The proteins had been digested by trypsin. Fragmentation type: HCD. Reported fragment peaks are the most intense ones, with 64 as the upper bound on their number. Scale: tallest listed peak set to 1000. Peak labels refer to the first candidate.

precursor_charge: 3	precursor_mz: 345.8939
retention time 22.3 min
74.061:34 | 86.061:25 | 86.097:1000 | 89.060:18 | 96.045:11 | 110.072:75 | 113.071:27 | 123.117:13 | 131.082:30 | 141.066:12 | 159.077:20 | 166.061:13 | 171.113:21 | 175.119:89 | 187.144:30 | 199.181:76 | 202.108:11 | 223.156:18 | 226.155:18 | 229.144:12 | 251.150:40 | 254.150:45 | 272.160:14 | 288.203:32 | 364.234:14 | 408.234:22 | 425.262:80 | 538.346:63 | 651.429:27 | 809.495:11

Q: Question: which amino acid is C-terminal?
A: Arginine, i.e. R.

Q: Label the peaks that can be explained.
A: 74.061 imm. T, 86.097 imm. L/I, 110.072 imm. H, 131.082 int(GT-CO), 141.066 int(GT-H2O), 159.077 int(GT), 171.113 int(LG), 175.119 y1, 199.181 a2, 223.156 int(IH-CO), 251.150 int(IH), 254.150 int(LGT-H2O), 272.160 int(LGT), 288.203 y2, 364.234 int(LIH), 408.234 y3-NH3, 425.262 y3, 538.346 y4, 651.429 y5, 809.495 y7

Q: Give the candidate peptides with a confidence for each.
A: LLGTLIHLR
Conf.: 99%
Not ruled out: nothing close

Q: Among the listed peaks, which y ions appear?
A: y1, y2, y3, y4, y5 and y7.

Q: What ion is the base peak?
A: You are looking at imm. L/I at m/z 86.097, which corresponds to the immonium ion of leucine or isoleucine.